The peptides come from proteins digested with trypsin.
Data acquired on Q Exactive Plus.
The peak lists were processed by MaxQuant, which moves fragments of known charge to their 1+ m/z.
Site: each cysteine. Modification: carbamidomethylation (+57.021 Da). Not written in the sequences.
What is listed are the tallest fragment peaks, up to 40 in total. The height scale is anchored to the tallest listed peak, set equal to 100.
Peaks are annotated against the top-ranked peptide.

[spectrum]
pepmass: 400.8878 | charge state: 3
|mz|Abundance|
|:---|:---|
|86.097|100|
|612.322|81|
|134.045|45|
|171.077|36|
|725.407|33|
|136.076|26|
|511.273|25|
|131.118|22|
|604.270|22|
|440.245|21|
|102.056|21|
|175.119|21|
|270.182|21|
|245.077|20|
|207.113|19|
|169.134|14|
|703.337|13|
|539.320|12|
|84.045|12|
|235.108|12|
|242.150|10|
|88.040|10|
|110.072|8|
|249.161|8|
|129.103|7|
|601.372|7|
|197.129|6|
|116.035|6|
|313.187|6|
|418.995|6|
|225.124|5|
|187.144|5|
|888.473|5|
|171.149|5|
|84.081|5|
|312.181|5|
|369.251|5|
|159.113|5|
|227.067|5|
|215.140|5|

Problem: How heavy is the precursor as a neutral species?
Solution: First m/z − 1.00728, then × 3: 1199.642 Da.

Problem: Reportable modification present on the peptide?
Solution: No, none.

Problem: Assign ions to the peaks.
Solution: 175.119: y1, 312.181: y2, 440.245: y3, 511.273: y4, 612.322: y5, 725.407: y6, 888.473: y7, 242.150: b2, 313.187: b3, 225.124: b2-NH3, 187.144: int. IT-CO, 197.129: int. IT-H2O, 207.113: int. AY-CO, 215.140: int. IT, 235.108: int. AY, 84.045: Q-NH3 immonium, 86.097: L/I immonium, 110.072: H immonium, 136.076: Y immonium

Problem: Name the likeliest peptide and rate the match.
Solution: LQAYITAQHR - 99%